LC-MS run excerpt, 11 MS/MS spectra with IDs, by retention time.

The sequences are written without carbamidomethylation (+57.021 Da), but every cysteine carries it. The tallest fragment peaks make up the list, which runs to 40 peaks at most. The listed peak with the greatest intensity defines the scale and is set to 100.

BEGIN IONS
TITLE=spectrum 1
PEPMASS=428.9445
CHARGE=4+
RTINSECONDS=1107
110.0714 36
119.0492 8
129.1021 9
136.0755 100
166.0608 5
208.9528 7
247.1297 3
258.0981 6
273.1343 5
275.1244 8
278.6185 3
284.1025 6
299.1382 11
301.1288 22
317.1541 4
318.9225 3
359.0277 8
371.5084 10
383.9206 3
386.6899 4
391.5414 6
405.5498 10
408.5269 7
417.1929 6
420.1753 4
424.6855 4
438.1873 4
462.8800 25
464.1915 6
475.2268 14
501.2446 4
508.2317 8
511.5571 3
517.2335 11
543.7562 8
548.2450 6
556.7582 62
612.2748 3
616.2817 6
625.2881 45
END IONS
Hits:
#1 YYHHPQDRDRYY [0.99]
PTMs: none; Explained intensity: 75%; Backbone bonds with an ion: 7 of 11; From protein: Heterogeneous nuclear ribonucleoprotein U-like protein 2 (HNRNPUL2, Q1KMD3); Location: 726-737
Identified fragments: 110.07 immonium H; 136.08 immonium Y; 247.13 internal HH-CO; 275.12 internal HH; 299.14 a2; 301.13 b4++; 371.51 y8+++; 386.69 y5++; 417.19 y9+++; 424.69 prec-NH3++++; 438.19 internal YHH; 462.88 y10+++; 464.19 b3; 501.24 y3; 508.23 y7++; 517.23 y11+++; 548.25 y8-NH3++; 556.76 y8++; 612.27 internal PQDRD; 625.29 y9++

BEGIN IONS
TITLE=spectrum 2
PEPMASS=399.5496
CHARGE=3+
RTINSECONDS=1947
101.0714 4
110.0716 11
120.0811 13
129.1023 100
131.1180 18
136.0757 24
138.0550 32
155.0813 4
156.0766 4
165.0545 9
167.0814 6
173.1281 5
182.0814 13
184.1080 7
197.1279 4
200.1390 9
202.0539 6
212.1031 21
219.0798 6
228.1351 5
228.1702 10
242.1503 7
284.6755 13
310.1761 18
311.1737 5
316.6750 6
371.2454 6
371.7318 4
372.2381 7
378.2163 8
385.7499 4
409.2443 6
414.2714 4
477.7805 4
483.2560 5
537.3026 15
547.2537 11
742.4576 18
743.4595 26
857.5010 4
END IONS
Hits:
#1 AM(ox)AKEIGAVKY [0.99]
PTMs: oxidation on M2; Explained intensity: 23%; Backbone bonds with an ion: 6 of 10; From protein: Ras-related C3 botulinum toxin substrate 1 (RAC1, P63000); Location: 144-154
Identified fragments: 136.08 immonium Y; 155.08 b2-CH4SO; 182.08 y1; 219.08 b2; 310.18 y2; 378.22 prec-CH4SO+++; 409.24 y3; 483.26 b5-CH4SO; 537.30 y5; 547.25 b5

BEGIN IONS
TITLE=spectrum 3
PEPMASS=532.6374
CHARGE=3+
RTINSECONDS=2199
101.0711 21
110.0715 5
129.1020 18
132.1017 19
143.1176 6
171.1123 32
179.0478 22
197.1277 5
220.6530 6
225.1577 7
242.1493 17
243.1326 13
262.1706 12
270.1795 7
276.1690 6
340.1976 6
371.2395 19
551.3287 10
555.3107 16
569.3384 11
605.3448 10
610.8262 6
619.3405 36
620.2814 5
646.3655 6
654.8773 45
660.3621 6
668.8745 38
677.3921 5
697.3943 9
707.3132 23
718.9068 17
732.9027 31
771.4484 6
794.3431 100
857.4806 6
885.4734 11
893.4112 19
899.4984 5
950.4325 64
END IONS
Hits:
#1 RITPTQQQRQVQL [0.99]
PTMs: none; Explained intensity: 39%; Backbone bonds with an ion: 8 of 12; From protein: Toll-interacting protein (TOLLIP, Q9H0E2); Location: 23-35
Identified fragments: 101.07 immonium Q; 132.10 y1; 242.15 y2-H2O; 243.13 y2-NH3; 276.17 b5-H2O++; 340.20 b6-H2O++; 371.24 b3; 551.33 b5-H2O; 555.31 b9++; 569.34 b5; 610.83 b10-NH3++; 619.34 b10++; 660.36 b11-NH3++; 668.87 b11++; 697.39 b6; 732.90 b12++; 771.45 y6; 899.50 y7

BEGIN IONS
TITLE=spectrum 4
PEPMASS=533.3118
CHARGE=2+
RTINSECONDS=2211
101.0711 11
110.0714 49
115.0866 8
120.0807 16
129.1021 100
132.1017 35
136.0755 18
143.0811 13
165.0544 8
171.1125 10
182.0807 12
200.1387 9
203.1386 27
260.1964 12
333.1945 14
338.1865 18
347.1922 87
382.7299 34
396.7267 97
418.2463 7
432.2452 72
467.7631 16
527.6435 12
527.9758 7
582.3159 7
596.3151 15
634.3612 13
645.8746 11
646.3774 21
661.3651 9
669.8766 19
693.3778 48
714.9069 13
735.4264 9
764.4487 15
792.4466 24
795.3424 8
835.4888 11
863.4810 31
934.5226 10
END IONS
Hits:
#1 HRIASQVAAL [0.90]
PTMs: none; Explained intensity: 61%; Backbone bonds with an ion: 4 of 9; From protein: NADH-ubiquinone oxidoreductase 75 kDa subunit, mitochondrial (NDUFS1, P28331); Location: 517-526
Identified fragments: 101.07 immonium Q; 110.07 immonium H; 115.09 internal AA-CO; 132.10 y1; 143.08 internal AA; 171.11 internal VA; 203.14 y2; 338.19 b6-H2O++; 347.19 b6++; 396.73 b7++; 432.25 b8++; 467.76 b9++; 693.38 b6; 764.45 a7; 792.45 b7; 835.49 a8; 863.48 b8; 934.52 b9

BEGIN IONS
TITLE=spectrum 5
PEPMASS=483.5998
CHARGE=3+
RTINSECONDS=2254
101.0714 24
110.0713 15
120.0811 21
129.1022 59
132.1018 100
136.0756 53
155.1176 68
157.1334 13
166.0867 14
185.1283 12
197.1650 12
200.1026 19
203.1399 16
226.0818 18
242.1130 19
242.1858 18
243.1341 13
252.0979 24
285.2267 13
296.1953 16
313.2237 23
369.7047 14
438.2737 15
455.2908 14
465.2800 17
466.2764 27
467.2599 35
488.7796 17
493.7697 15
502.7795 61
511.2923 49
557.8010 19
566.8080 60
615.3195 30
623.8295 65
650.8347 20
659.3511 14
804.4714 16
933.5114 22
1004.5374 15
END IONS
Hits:
#1 YTRKAALEAQNAL [0.99]
PTMs: none; Explained intensity: 54%; Backbone bonds with an ion: 6 of 12
Identified fragments: 101.07 immonium Q; 132.10 y1; 136.08 immonium Y; 185.13 y2-H2O; 200.10 internal AQ; 203.14 y2; 243.13 internal LE; 467.26 b8++; 493.77 b9-H2O++; 502.78 b9++; 557.80 b10-H2O++; 566.81 b10++; 615.32 b11-NH3++; 623.83 b11++; 650.83 b12-NH3++; 659.35 b12++; 804.47 b7; 933.51 b8

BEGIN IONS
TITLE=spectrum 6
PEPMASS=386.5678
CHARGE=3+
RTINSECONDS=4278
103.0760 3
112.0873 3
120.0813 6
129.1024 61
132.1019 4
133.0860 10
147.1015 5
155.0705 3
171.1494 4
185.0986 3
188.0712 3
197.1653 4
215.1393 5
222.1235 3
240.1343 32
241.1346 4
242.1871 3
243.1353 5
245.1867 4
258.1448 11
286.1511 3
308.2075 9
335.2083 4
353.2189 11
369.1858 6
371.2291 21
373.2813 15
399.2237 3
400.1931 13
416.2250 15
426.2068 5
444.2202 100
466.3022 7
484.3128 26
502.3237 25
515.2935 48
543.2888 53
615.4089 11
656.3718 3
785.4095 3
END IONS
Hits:
#1 RETGVIEKLL [0.99]
PTMs: none; Explained intensity: 77%; Backbone bonds with an ion: 7 of 9; From protein: Cold shock domain-containing protein E1 (CSDE1, O75534); Location: 25-34
Identified fragments: 112.09 immonium R-NH3; 132.10 y1; 185.10 b3-H2O++; 215.14 internal IE-CO; 240.13 internal EK-H2O; 242.19 internal KL; 243.14 internal IE; 245.19 y2; 258.14 internal EK; 286.15 b2; 308.21 y5++; 353.22 internal IEK-H2O; 369.19 b3-H2O; 371.23 internal IEK; 373.28 y3; 399.22 internal GVIE; 416.23 a4; 426.21 b4-H2O; 444.22 b4; 484.31 y4-H2O; 502.32 y4; 515.29 a5; 543.29 b5; 615.41 y5; 656.37 b6; 785.41 b7

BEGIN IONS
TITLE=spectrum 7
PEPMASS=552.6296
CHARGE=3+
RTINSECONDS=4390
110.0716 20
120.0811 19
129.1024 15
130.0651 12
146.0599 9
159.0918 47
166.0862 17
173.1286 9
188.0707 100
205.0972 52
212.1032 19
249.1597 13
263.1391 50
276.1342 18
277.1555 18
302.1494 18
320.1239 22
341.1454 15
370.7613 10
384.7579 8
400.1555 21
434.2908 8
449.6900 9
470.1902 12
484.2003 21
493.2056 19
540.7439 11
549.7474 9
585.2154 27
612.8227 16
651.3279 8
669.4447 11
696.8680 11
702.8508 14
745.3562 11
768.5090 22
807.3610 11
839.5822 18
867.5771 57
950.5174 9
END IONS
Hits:
#1 SRKVVVVVPNEEDW [0.90]
PTMs: none; Explained intensity: 37%; Backbone bonds with an ion: 5 of 13; From protein: Heterogeneous nuclear ribonucleoprotein U-like protein 2 (HNRNPUL2, Q1KMD3); Location: 556-569
Identified fragments: 159.09 immonium W; 205.10 y1; 320.12 y2; 341.15 internal PNE; 384.76 b7++; 434.29 b8++; 470.19 internal PNEE; 585.22 internal PNEED; 669.44 b6; 768.51 b7; 839.58 a8; 867.58 b8

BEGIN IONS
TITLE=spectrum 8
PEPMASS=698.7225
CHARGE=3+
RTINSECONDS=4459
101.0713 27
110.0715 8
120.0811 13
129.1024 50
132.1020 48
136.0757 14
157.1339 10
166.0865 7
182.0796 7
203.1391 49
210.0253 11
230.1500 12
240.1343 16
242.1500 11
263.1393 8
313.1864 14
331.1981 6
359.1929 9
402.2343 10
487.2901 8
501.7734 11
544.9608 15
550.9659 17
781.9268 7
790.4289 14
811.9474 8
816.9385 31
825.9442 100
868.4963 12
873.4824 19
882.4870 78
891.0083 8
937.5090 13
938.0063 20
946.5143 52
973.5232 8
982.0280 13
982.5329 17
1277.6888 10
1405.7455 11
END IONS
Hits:
#1 EKTKPVTGNLRPEEALQAL [0.90]
PTMs: none; Explained intensity: 72%; Backbone bonds with an ion: 7 of 18; From protein: Cytoplasmic dynein 1 heavy chain 1 (DYNC1H1, Q14204); Location: 1262-1280
Identified fragments: 101.07 immonium Q; 132.10 y1; 203.14 y2; 230.15 a2; 240.13 b2-H2O; 242.15 internal LQ; 313.19 y3-H2O; 331.20 y3; 359.19 b3; 487.29 b4; 790.43 b14++; 816.94 b15-H2O++; 825.94 b15++; 868.50 y16++; 873.48 b16-H2O++; 882.49 b16++; 937.51 b9-H2O; 938.01 b17-NH3++; 946.51 b17++; 973.52 b18-NH3++; 982.03 b18++; 982.53 b18++ M+1

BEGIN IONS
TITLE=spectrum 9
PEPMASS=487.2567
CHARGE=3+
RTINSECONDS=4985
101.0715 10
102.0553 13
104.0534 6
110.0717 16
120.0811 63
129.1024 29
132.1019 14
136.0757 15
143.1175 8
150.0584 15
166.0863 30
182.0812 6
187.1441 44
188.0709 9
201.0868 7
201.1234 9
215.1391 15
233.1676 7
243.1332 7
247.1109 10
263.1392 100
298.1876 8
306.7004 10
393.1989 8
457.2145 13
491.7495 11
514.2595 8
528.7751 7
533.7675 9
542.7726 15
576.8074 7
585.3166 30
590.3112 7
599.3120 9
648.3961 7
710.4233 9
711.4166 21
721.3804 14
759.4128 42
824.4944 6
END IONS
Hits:
#1 RQGDKEAELGLPF [0.99]
PTMs: none; Explained intensity: 51%; Backbone bonds with an ion: 7 of 12; From protein: Dual specificity calcium/calmodulin-dependent 3',5'-cyclic nucleotide phosphodiesterase 1B (PDE1B, Q01064); Location: 394-406
Identified fragments: 101.07 immonium Q; 102.06 immonium E; 120.08 immonium F; 166.09 y1; 201.09 internal EA; 215.14 internal EL-CO; 243.13 internal EL; 263.14 y2; 393.20 b7++; 457.21 b4; 514.26 b9++; 533.77 b10-H2O++; 542.77 b10++; 585.32 b5; 590.31 b11-H2O++; 599.31 b11++

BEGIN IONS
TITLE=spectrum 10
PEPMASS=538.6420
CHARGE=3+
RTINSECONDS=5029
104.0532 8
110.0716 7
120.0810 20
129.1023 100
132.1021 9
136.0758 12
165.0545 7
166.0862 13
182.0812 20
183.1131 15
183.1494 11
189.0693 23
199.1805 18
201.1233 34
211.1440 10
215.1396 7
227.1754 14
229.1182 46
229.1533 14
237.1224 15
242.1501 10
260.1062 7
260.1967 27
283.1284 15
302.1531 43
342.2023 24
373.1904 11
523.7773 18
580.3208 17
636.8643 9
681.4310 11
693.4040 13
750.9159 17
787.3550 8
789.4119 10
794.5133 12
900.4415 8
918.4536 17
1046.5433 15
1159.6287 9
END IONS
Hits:
#1 IDLIIKESDNNVKL [0.99]
PTMs: none; Explained intensity: 39%; Backbone bonds with an ion: 9 of 13; From protein: Coatomer subunit beta (COPB1, P53618); Location: 286-299
Identified fragments: 132.10 y1; 201.12 a2; 229.12 b2; 260.20 y2; 342.20 b3; 523.78 y9++; 580.32 y10++; 636.86 y11++; 693.40 y12++; 750.92 y13++; 789.41 y7; 900.44 y8-H2O; 918.45 y8; 1046.54 y9; 1159.63 y10

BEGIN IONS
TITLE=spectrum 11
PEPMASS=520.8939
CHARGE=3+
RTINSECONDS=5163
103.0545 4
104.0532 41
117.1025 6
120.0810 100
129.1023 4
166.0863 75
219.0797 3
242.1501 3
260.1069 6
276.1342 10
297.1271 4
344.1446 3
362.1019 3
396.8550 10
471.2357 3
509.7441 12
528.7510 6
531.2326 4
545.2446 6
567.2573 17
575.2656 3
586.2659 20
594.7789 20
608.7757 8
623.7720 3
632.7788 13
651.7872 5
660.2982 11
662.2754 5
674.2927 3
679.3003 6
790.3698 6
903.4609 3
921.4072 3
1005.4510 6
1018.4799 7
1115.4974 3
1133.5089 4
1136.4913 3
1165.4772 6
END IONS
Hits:
#1 VCDRMKIDDMMF [0.99]
PTMs: only the fixed ones; Explained intensity: 67%; Backbone bonds with an ion: 9 of 11; From protein: Cytochrome b-c1 complex subunit 1, mitochondrial (UQCRC1, P31930); Location: 359-370
Identified fragments: 104.05 immonium M; 120.08 immonium F; 166.09 y1; 260.11 b2; 297.13 y2; 344.14 internal IDD; 362.10 internal DDM; 509.74 b8++; 531.23 b4; 567.26 b9++; 623.77 b10-H2O++; 632.78 b10++; 662.28 b5; 790.37 b6; 903.46 b7; 1018.48 b8; 1115.50 b9-H2O; 1133.51 b9

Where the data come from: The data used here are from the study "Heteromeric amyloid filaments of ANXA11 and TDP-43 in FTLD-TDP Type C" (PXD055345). Organism of origin: Homo sapiens. Sample details: material: prefrontal cortex, sarkosyl-insoluble filament extract; clinical group: FTLD-TDP type C; extract: sarkosyl-insoluble, chymotrypsin digest; fraction: 3. Proteolytic enzyme: chymotrypsin. Mass spectrometer Q Exactive Plus, fragmentation HCD.